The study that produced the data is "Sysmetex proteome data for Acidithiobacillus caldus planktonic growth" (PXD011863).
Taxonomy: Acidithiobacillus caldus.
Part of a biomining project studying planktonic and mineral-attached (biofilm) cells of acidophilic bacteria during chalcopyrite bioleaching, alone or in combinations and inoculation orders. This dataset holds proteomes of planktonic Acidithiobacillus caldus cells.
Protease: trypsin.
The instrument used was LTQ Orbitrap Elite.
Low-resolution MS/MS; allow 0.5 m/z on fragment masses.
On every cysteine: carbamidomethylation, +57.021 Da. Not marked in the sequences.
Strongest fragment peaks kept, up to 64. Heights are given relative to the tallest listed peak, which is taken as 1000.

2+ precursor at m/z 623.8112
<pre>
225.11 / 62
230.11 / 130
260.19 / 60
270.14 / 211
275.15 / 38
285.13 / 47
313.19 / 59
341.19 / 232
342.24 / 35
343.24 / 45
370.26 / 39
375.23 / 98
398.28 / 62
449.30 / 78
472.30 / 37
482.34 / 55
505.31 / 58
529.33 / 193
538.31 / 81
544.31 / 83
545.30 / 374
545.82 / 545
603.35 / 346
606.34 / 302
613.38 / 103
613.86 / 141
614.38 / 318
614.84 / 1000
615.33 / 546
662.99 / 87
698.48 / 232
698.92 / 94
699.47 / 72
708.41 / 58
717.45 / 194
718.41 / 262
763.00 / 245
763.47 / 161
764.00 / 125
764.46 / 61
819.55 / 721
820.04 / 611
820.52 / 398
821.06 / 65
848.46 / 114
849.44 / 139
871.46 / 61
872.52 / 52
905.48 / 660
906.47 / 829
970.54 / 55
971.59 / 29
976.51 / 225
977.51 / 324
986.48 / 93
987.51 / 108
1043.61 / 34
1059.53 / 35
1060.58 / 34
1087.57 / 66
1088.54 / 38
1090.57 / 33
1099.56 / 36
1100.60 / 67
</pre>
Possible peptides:
* GVIAGMN[Deamidated]PMDLK	0.99
Formula: C53H91N13O17S2
Monoisotopic mass: 1245.6097 Da
Precursor mass error: -1.5 ppm
Intensity explained: 40%
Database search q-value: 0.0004
From protein: Chaperonin GroEL (groEL, A0A1E7YW66)
Location: 106-117
Observed mass: 1245.608 Da
Peak assignments: {"y2": 260.19, "y3": 375.23, "y5": 603.35, "y6": 718.41, "y7": 849.44, "y8": 906.47, "y9": 977.51, "y10": 1090.57, "y10²⁺": 545.82, "b3": 270.14, "b4": 341.19, "b5": 398.28, "b6": 529.33, "b10": 987.51, "b11": 1100.60, "b10-NH3": 970.54, "a4": 313.19, "a5": 370.26, "precursor-H2O²⁺": 614.84, "b10-NH3 iso1": 971.59}